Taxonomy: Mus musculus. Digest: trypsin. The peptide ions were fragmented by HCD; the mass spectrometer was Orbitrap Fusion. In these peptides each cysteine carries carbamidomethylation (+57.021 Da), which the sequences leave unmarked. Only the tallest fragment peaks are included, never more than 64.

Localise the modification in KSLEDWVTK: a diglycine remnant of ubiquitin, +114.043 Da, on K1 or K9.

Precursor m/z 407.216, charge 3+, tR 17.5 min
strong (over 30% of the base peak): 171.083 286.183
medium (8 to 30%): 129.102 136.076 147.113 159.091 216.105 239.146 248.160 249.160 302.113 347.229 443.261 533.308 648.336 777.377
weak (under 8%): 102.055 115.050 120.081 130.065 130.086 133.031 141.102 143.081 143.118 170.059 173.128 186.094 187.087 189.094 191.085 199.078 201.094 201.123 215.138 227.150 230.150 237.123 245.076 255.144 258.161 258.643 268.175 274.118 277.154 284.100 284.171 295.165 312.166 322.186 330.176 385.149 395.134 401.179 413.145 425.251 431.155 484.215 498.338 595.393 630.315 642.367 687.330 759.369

The modification is placed on K1, which gives K(+114.04)SLEDWVTK. Take y1 at 147.113, y2 at 248.160 and y3 at 347.229: this evidence fits K1 and not K9.

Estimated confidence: 99%
Annotated peaks: Imm-E = 102.06; y1-H2O = 129.10; y1-NH3 = 130.09; y1 = 147.11; Imm-W = 159.09; y2-H2O = 230.15; y2 = 248.16; y4-NH3++ = 258.64; b2-H2O = 312.17; b2 = 330.18; y3 = 347.23; internal DWV = 401.18; internal EDW-H2O = 413.15; b3-H2O = 425.25; internal EDW = 431.16; b3 = 443.26; y4 = 533.31; y5 = 648.34; b5 = 687.33; y6-H2O = 759.37; y6 = 777.38